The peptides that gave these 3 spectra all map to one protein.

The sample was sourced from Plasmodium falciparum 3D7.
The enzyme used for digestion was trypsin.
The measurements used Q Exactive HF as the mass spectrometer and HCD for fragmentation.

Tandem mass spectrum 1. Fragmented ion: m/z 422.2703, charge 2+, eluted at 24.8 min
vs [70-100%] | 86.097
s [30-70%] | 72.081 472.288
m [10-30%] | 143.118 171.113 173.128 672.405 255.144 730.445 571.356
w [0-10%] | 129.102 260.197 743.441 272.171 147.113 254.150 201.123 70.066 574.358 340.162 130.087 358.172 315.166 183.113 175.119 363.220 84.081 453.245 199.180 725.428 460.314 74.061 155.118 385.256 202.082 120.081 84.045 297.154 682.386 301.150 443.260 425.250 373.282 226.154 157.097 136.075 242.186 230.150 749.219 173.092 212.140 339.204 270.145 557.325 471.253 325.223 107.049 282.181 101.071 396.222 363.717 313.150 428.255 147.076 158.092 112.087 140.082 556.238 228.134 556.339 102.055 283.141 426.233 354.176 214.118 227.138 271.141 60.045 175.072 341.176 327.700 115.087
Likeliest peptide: LGVNSILK (99%)
Ions assigned:
immonium S 60.045
immonium V 72.081
immonium K-NH3 84.081
immonium L/I 86.097
y1-H2O 129.102
y1-NH3 130.087
a2 143.118
y1 147.113
int. GV 157.097
b2 171.113
int. SI-CO 173.128
int. SI-H2O 183.113
int. SI 201.123
int. NS 202.082
int. VN 214.118
a3 242.186
y2 260.197
int. GVN 271.141
int. VNS-H2O 283.141
int. NSI-H2O 297.154
int. VNS 301.150
int. NSI 315.166
int. GVNS 358.172
y3 373.282
a5 443.260
b5-H2O 453.245
y4 460.314
b5 471.253
y5-H2O 556.339
y5-NH3 557.325
y5 574.358
y7 730.445

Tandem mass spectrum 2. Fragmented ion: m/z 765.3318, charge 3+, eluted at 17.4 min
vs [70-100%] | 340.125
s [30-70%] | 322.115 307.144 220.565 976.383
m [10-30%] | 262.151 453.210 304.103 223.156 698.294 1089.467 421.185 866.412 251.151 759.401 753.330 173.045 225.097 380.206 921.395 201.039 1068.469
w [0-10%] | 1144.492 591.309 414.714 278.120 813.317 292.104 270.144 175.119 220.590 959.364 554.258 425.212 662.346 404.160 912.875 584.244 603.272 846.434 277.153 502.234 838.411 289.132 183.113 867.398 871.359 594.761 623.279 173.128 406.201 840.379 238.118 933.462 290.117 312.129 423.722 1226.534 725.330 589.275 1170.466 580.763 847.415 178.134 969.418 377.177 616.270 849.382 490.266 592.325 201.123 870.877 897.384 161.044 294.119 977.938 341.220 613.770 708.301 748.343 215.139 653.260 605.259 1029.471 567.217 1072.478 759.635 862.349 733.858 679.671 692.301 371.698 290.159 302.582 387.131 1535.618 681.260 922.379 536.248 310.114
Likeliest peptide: DSHITSAQNNHIYDNYNC[Carbamidomethyl]K (99%)
Ions assigned:
int. IT 215.139
int. HI-CO 223.156
int. SH 225.097
int. HI 251.151
int. IY 277.153
y2-H2O 289.132
y2-NH3 290.117
y2 307.144
a3 312.129
b3-H2O 322.115
b3 340.125
y3-NH3 404.160
y3 421.185
a4 425.212
b4 453.210
b5-H2O 536.248
b5 554.258
y4-NH3 567.217
y4 584.244
b11-NH3^2 594.761
b11^2 603.272
y9-NH3^2 605.259
y9^2 613.770
b6-H2O 623.279
y5-NH3 681.260
y5 698.294
y6 813.317
b8 840.379
y14-NH3^2 862.349
y14^2 870.877
y15-NH3^2 912.875
y15^2 921.395
y7-NH3 959.364
y16-NH3^2 969.418
y7 976.383
y16^2 977.938
b10 1068.469
y8 1089.467
y9 1226.534

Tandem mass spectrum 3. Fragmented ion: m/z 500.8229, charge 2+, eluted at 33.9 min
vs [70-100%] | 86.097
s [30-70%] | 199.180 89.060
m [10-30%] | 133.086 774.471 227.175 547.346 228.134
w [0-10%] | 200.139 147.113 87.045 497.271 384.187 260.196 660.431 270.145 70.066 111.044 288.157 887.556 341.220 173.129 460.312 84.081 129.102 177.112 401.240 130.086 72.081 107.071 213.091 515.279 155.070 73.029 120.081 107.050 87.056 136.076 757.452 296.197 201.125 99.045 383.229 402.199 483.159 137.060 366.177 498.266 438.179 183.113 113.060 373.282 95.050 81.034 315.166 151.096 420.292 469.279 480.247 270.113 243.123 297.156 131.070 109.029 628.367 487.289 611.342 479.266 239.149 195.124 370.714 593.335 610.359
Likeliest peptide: LLNISSLIK (99%)
Ions assigned:
immonium K-NH3 84.081
immonium L/I 86.097
immonium N 87.056
y1-H2O 129.102
y1-NH3 130.086
y1 147.113
int. IS-CO 173.129
int. IS-H2O 183.113
a2 199.180
int. LN-CO 200.139
int. IS 201.125
b2 227.175
int. LN 228.134
y2 260.196
int. ISS-H2O 270.145
int. ISS 288.157
int. NIS-H2O 297.156
int. NIS 315.166
b3 341.220
y3 373.282
int. ISSL 401.240
int. NISS 402.199
y4 460.312
y5 547.346
b6-H2O 610.359
b6-NH3 611.342
b6 628.367
y6 660.431
y7-NH3 757.452
y7 774.471
y8 887.556

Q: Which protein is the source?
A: T-complex protein 1 subunit theta (PF3D7_0214000, O96220).

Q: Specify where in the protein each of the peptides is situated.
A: LGVNSILK (6-13), LLNISSLIK (326-334), DSHITSAQNNHIYDNYNCK (482-500).

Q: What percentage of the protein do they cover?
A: In residues: 36 of 542, or 7%.